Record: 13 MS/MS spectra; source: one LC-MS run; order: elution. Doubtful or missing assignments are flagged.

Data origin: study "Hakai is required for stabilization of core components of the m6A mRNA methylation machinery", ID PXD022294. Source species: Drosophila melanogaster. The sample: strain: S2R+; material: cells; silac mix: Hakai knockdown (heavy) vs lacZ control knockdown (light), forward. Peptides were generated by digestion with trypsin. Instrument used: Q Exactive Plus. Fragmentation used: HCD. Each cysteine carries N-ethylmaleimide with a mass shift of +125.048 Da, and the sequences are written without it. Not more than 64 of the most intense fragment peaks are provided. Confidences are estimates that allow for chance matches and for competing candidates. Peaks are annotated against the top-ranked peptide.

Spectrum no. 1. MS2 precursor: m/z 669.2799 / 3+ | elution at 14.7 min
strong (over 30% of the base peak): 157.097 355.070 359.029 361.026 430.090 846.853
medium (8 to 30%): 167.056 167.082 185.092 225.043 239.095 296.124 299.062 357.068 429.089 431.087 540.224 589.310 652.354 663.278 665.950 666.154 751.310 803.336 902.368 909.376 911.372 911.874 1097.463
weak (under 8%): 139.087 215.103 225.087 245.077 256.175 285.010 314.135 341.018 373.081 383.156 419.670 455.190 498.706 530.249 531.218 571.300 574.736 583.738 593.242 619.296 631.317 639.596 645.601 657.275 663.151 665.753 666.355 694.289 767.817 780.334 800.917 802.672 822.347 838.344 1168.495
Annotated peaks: 593.24 (y5), 694.29 (y6 +T), 751.31 (y7 +G), 822.35 (y8 +A), 1168.50 (y12), 767.82 (y15²⁺ +NDH), 803.34 (y16²⁺ +A), 846.85 (y17²⁺ +S), 911.37 (y18²⁺ +E), 185.09 (b2 +(+26)-AS), 314.14 (b3 +E), 419.67 (b8²⁺), 909.38 (b9 +A), 455.19 (b9²⁺), 498.71 (b10²⁺ +S), 1097.46 (b11 +T), 245.08 (y2-H2O), 902.37 (y18-H2O²⁺), 167.08 (b2-H2O), 296.12 (b3-H2O), 383.16 (b4-H2O), 540.22 (b11-H2O²⁺), 583.74 (b12-H2O²⁺), 157.10 (a2), 663.28 (parent-H2O³⁺), 911.87 (y18²⁺+i)
Possible identities:
* (+26)-ASESANDHASTSAGTSKDED (0.85)

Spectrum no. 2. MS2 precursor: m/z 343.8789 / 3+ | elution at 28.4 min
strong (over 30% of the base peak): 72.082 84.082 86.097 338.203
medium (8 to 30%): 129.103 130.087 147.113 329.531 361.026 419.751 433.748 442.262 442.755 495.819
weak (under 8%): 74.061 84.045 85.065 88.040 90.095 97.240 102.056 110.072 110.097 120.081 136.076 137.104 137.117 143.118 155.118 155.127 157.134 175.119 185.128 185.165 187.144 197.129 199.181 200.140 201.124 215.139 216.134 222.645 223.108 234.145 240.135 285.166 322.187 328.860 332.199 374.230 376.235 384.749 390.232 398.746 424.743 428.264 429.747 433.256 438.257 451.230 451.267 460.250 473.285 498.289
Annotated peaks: 147.11 (y1 +K), 74.06 (y1²⁺), 234.15 (y2 +S), 222.65 (y4²⁺ +PL), 374.23 (y6²⁺ +FR), 438.26 (y7²⁺ +Q), 155.12 (b1 +(+26)-K), 398.75 (b6²⁺), 442.26 (b7²⁺ +S), 129.10 (y1-H2O), 130.09 (y1-NH3), 216.13 (y2-H2O), 429.75 (y7-NH3²⁺), 285.17 (b4-NH3²⁺), 390.23 (b6-NH3²⁺), 433.26 (b7-H2O²⁺), 433.75 (b7-NH3²⁺), 338.20 (parent-NH3³⁺), 201.12 (int LS), 84.05 (Q-NH3 immonium), 84.08 (K-NH3 immonium), 86.10 (L/I immonium), 120.08 (F immonium)
Possible identities:
* (+26)-KQFRPLSK (0.45)

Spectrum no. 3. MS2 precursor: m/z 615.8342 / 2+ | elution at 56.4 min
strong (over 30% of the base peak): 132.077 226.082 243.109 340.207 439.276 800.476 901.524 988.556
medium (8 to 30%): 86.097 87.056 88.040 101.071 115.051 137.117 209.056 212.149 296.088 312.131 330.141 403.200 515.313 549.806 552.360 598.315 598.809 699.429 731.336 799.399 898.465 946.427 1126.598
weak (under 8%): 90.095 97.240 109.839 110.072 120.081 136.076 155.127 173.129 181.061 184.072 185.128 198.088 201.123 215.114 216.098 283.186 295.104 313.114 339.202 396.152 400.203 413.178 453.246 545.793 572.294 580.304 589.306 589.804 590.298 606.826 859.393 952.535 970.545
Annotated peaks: 155.13 (y1 +K(+8)), 212.15 (y2 +G), 283.19 (y3 +A), 340.21 (y4 +G), 439.28 (y5 +V), 552.36 (y6 +I), 699.43 (y7 +F), 800.48 (y8 +T), 901.52 (y9 +T), 988.56 (y10 +S), 243.11 (b2 +NQ), 330.14 (b3 +S), 137.12 (y1-H2O), 970.55 (y10-H2O), 549.81 (y11-H2O²⁺), 226.08 (b2-NH3), 312.13 (b3-H2O), 313.11 (b3-NH3), 413.18 (b4-H2O), 87.06 (a1), 215.11 (a2), 606.83 (parent-H2O²⁺), 198.09 (int QS-H2O), 216.10 (int QS), 86.10 (L/I immonium), 101.07 (Q immonium), 120.08 (F immonium)
Possible identities:
* NQSTTFIVGAGK(+8) (0.99)

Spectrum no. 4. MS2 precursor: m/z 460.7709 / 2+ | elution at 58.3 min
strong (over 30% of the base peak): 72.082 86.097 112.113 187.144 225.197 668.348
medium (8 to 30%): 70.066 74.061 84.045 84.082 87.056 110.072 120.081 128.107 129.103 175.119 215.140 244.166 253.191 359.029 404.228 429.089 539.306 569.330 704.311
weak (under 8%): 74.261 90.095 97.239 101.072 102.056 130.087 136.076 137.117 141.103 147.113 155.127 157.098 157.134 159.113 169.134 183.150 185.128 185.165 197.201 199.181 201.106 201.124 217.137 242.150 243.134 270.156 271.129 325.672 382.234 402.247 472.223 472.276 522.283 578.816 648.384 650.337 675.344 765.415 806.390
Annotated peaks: 175.12 (y1 +R), 402.25 (y3 +NI), 539.31 (y4 +H), 270.16 (y4²⁺), 668.35 (y5 +E), 253.19 (b2 +(+26)-LI), 382.23 (b3 +E), 522.28 (y4-NH3), 650.34 (y5-H2O), 325.67 (y5-H2O²⁺), 112.11 (a1), 225.20 (a2), 215.14 (int IE-CO), 243.13 (int IE), 84.05 (E-H2O immonium), 86.10 (L/I immonium), 87.06 (N immonium), 102.06 (E immonium), 110.07 (H immonium)
Possible identities:
* (+26)-LIEHNIR (0.55)

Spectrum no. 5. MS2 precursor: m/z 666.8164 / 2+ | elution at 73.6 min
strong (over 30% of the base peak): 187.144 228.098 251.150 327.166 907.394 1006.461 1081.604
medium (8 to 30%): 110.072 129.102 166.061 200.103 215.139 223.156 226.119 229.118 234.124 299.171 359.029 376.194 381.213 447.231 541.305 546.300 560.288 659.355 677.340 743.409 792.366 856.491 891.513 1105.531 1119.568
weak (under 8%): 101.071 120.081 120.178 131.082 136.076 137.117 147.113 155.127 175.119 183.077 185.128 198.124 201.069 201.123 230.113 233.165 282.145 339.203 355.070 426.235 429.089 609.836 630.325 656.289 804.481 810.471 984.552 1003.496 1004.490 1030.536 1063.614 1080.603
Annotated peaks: 175.12 (y1 +R), 376.19 (y3 +SN), 447.23 (y4 +A), 546.30 (y5 +V), 677.34 (y6 +M), 792.37 (y7 +D), 907.39 (y8 +D), 1006.46 (y9 +V), 1105.53 (y10 +V), 228.10 (b2 +(+26)-SN), 327.17 (b3 +V), 426.24 (b4 +V), 656.29 (b6 +DD), 200.10 (a2), 299.17 (a3)
Possible identities:
* (+26)-SNVVDDMVASNR (0.85)

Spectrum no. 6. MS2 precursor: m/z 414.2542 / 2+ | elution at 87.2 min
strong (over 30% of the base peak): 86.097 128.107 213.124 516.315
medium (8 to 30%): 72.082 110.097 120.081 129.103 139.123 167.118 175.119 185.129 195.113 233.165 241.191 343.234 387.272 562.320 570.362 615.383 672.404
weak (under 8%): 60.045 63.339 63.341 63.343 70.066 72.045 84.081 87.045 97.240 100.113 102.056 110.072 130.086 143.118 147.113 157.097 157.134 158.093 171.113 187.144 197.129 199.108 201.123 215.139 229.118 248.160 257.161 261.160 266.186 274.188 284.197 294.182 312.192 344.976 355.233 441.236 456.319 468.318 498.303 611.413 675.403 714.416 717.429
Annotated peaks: 175.12 (y1 +R), 274.19 (y2 +V), 387.27 (y3 +I), 516.32 (y4 +E), 615.38 (y5 +V), 672.40 (y6 +G), 213.12 (b2 +(ac)-LG), 312.19 (b3 +V), 441.24 (b4 +E), 158.09 (y1-NH3), 257.16 (y2-NH3), 498.30 (y4-H2O), 195.11 (b2-H2O), 294.18 (b3-H2O), 128.11 (a1), 185.13 (a2), 284.20 (a3), 129.10 (int GV-CO), 157.10 (int GV), 201.12 (int VE-CO), 229.12 (int VE), 72.08 (V immonium), 86.10 (L/I immonium), 102.06 (E immonium)
Possible identities:
* (ac)-LGVEIVR (0.85)

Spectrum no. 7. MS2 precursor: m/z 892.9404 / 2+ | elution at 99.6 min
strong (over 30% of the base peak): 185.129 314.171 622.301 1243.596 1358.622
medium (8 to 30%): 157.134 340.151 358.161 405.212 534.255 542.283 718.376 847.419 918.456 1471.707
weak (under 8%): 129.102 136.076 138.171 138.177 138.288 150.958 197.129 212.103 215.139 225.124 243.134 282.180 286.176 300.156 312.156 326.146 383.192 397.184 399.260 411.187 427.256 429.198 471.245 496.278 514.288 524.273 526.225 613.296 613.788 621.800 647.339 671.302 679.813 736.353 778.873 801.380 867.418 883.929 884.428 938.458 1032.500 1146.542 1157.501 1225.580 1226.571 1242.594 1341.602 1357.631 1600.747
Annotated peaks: 405.21 (y3 +GYR(+10)), 534.26 (y4 +E), 647.34 (y5 +I), 718.38 (y6 +A), 847.42 (y7 +E), 918.46 (y8 +A), 1032.50 (y9 +N), 1146.54 (y10 +N), 1243.60 (y11 +P), 622.30 (y11²⁺), 1358.62 (y12 +D), 679.81 (y12²⁺), 1471.71 (y13 +L), 736.35 (y13²⁺), 185.13 (b2 +AL), 314.17 (b3 +E), 427.26 (b4 +L), 542.28 (b5 +D), 867.42 (b8 +PNN), 938.46 (b9 +A), 1600.75 (b15), 1225.58 (y11-H2O), 1226.57 (y11-NH3), 613.30 (y11-H2O²⁺), 613.79 (y11-NH3²⁺), 1341.60 (y12-NH3), 671.30 (y12-NH3²⁺), 524.27 (b5-H2O), 157.13 (a2), 286.18 (a3), 399.26 (a4), 514.29 (a5), 883.93 (parent-H2O²⁺), 884.43 (parent-NH3²⁺), 212.10 (int PN), 215.14 (int LE-CO), 225.12 (int LE-H2O), 243.13 (int LE), 300.16 (int IEG), 326.15 (int PNN), 340.15 (int ELD-H2O), 358.16 (int ELD), 397.18 (int PNNA), 471.25 (int LELD), 526.23 (int PNNAE), 136.08 (Y immonium)
Possible identities:
* ALELDPNNAEAIEGYR(+10) (0.99)

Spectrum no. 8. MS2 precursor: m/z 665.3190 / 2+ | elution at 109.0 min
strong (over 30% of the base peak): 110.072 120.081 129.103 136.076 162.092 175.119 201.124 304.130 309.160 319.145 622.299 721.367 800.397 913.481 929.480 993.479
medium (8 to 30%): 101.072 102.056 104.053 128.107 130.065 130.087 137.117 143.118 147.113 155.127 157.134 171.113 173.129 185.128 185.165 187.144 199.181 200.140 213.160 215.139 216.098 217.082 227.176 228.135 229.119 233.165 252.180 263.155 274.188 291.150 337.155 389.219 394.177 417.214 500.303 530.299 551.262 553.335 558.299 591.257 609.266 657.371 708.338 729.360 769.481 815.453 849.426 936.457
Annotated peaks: 175.12 (y1 +R), 551.26 (y4 +TQM(ox)), 622.30 (y5 +A), 721.37 (y6 +V), 849.43 (y7 +Q), 936.46 (y8 +S), 993.48 (y9 +G), 337.16 (b2 +(ac)-FF), 394.18 (b3 +G), 609.27 (b5 +SQ), 708.34 (b6 +V), 558.30 (y5-CH4SO), 657.37 (y6-CH4SO), 929.48 (y9-CH4SO), 319.15 (b2-H2O), 591.26 (b5-H2O), 162.09 (a1), 309.16 (a2), 101.07 (Q immonium), 104.05 (M immonium), 120.08 (F immonium)
Possible identities:
* (ac)-FFGSQVATQM(ox)R (0.80)

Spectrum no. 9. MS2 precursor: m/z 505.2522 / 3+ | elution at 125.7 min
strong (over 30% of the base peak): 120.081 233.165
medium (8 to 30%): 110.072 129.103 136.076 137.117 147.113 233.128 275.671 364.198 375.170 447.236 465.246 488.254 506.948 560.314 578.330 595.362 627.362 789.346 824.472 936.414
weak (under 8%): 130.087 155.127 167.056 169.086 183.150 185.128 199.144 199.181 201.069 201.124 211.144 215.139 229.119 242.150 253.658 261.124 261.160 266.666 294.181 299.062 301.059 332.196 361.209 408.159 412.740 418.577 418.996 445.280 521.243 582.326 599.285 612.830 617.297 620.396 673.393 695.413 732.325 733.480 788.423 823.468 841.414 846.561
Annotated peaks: 147.11 (y1 +K), 375.17 (y2 +C), 488.25 (y3 +L), 617.30 (y4 +E), 732.33 (y5 +D), 789.35 (y6 +G), 936.41 (y7 +F), 364.20 (b3 +(+26)-SLH), 465.25 (b4 +T), 233.13 (b4²⁺), 578.33 (b5 +L), 129.10 (y1-H2O), 130.09 (y1-NH3), 599.29 (y4-H2O), 447.24 (b4-H2O), 560.31 (b5-H2O), 199.14 (a2), 215.14 (int TL), 233.17 (int LF-CO), 261.16 (int LF), 110.07 (H immonium), 120.08 (F immonium)
Possible identities:
* (+26)-SLHTLFGDELCK (0.85)

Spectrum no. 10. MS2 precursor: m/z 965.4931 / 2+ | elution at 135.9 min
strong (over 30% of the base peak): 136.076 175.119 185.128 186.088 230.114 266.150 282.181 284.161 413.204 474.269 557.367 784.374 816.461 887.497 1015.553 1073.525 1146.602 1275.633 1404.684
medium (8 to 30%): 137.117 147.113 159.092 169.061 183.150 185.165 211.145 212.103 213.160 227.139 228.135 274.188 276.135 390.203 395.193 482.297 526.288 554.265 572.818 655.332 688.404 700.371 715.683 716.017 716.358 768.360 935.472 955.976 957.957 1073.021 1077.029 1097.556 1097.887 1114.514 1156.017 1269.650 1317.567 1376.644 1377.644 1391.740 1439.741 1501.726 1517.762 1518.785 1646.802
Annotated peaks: 175.12 (y1 +R), 274.19 (y2 +V), 474.27 (y4 +AE), 688.40 (y6 +TI), 816.46 (y7 +Q), 887.50 (y8 +A), 1015.55 (y9 +Q), 1146.60 (y10 +M), 1275.63 (y11 +E), 1404.68 (y12 +E), 1517.76 (y13 +I), 1646.80 (y14 +E), 284.16 (b2 +(ac)-IQ), 413.20 (b3 +E), 526.29 (b4 +I), 655.33 (b5 +E), 784.37 (b6 +E), 1114.51 (b9 +MQA), 266.15 (b2-H2O), 395.19 (b3-H2O)
Possible identities:
* (ac)-IQEIEEMQAQTIAEVR (0.85)

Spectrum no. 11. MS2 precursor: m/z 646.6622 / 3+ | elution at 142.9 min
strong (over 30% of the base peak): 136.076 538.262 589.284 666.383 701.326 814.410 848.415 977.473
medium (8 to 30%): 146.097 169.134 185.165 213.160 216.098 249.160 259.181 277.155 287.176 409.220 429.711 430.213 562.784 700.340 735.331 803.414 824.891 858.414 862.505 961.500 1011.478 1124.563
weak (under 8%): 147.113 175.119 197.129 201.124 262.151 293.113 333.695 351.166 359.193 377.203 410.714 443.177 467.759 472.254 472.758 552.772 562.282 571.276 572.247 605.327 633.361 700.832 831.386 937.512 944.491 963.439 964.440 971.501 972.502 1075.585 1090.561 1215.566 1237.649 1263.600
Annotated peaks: 175.12 (y1 +R), 262.15 (y2 +S), 409.22 (y3 +F), 538.26 (y4 +Q(deam)), 701.33 (y5 +Y), 351.17 (y5²⁺), 814.41 (y6 +L), 977.47 (y7 +Y), 1090.56 (y8 +I), 216.10 (b2 +TN), 735.33 (b6), 848.42 (b7 +I), 961.50 (b8 +I), 1124.56 (b9 +Y), 562.78 (b9²⁺), 1237.65 (b10 +L), 831.39 (b7-NH3), 249.16 (int IY-CO), 277.16 (int IY), 293.11 (int YQ(deam)), 136.08 (Y immonium)
Possible identities:
* TNFEKDIIYLYQ(deam)FSR (0.99)

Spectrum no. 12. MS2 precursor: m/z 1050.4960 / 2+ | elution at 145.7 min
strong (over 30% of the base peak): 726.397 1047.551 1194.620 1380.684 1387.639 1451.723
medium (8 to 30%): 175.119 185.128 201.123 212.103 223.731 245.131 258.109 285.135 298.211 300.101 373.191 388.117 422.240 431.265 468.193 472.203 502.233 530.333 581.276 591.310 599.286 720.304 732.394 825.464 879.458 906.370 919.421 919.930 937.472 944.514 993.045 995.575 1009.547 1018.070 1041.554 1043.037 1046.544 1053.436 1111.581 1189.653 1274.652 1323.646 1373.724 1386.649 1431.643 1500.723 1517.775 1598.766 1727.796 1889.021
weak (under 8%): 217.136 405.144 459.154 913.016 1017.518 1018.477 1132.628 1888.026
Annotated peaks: 185.13 (y1 +R(+10)), 431.27 (y3 +FV), 530.33 (y4 +V), 732.39 (y6 +SD), 879.46 (y7 +F), 1047.55 (y9 +PA), 1194.62 (y10 +F), 1380.68 (y12 +GE), 1451.72 (y13 +A), 1598.77 (y14 +M(ox)), 1727.80 (y15 +E), 245.13 (b2 +LM), 373.19 (b3 +Q), 502.23 (b4 +E), 720.30 (b6 +M(ox)A), 906.37 (b8 +GE), 1053.44 (b9 +F), 919.42 (y16-H2O²⁺), 217.14 (a2), 258.11 (int QE), 405.14 (int QEM(ox)), 919.93 (y16-H2O²⁺+i)
Possible identities:
* LMQEM(ox)AGEFPAFSDVFVR(+10) (0.99)

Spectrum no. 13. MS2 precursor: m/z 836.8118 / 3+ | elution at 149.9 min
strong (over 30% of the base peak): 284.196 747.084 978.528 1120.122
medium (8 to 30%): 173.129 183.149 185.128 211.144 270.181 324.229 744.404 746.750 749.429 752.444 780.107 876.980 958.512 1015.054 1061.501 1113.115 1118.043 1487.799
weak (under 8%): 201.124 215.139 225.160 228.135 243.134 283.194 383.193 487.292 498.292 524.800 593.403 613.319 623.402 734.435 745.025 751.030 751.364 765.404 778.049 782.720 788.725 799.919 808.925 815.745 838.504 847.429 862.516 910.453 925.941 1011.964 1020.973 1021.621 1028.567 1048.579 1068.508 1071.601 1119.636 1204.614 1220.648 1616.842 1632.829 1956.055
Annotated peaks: 185.13 (y1 +R(+10)), 284.20 (y2 +V), 498.29 (y4 +VD), 613.32 (y5 +D), 749.43 (y6 +K(+8)), 862.52 (y7 +L), 524.80 (y8²⁺ +W), 1220.65 (y10 +GD), 1487.80 (y13 +PGL), 744.40 (y13²⁺), 1616.84 (y14 +E), 808.93 (y14²⁺), 876.98 (y15²⁺ +K(+8)), 958.51 (y16²⁺ +Y), 1015.05 (y17²⁺ +I), 1071.60 (y18²⁺ +L), 1120.12 (y19²⁺ +P), 747.08 (y19³⁺), 780.11 (y20³⁺ +V), 270.18 (b3 +GLV), 593.40 (b6 +PLI), 1021.62 (b9 +YK(+8)E), 1113.12 (b20²⁺), 799.92 (y14-H2O²⁺), 183.15 (int PL-CO), 211.14 (int PL), 228.14 (int GLG), 324.23 (int PLI), 487.29 (int PLIY), 623.40 (int PLIYK(+8)), 752.44 (int PLIYK(+8)E)
Possible identities:
* GLVPLIYK(+8)EPGLGDWLK(+8)DVDVR(+10) (0.99)